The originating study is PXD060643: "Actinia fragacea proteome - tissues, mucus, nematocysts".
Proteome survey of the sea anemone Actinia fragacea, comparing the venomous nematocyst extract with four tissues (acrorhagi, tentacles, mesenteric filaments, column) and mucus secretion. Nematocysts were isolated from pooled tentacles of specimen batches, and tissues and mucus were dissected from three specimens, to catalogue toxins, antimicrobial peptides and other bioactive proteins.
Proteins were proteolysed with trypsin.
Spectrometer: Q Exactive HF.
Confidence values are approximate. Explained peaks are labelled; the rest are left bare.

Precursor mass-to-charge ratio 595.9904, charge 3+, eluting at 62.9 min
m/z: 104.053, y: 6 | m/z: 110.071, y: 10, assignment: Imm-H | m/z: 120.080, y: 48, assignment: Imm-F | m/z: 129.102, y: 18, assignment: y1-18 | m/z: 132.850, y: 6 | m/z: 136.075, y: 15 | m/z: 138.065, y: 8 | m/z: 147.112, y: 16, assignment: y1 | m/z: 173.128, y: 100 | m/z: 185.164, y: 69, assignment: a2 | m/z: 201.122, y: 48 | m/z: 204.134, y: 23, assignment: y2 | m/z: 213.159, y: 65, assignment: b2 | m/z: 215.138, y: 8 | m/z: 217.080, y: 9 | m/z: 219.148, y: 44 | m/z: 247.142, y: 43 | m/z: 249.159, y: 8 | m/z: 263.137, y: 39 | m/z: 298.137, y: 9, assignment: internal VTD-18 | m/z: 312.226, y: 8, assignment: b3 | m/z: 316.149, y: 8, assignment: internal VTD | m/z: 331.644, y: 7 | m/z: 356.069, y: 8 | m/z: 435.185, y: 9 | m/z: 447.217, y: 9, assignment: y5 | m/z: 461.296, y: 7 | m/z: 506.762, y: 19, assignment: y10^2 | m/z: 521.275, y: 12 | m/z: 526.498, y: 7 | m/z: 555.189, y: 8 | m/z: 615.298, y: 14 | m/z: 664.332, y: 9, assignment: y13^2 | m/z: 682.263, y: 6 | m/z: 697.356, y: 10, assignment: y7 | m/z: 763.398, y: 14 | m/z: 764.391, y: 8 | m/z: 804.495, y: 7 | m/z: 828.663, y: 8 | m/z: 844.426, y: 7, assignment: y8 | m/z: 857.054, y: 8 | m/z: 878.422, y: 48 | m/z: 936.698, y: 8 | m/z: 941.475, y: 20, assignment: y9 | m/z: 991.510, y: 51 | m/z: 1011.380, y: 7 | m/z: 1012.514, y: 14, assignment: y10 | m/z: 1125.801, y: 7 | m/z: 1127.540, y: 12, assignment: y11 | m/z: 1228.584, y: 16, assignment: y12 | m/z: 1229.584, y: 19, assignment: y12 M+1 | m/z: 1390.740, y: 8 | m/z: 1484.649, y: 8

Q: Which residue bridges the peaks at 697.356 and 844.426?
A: They sit 147.070 apart, and that matches phenylalanine (F) (residue mass 147.068).

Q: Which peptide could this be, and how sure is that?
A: LVVFVTDAPFHLAGDGK - firm

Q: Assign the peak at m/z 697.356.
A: At m/z 697.356 the ion is y7, which denotes the last 7 residues (HLAGDGK), charge 1+.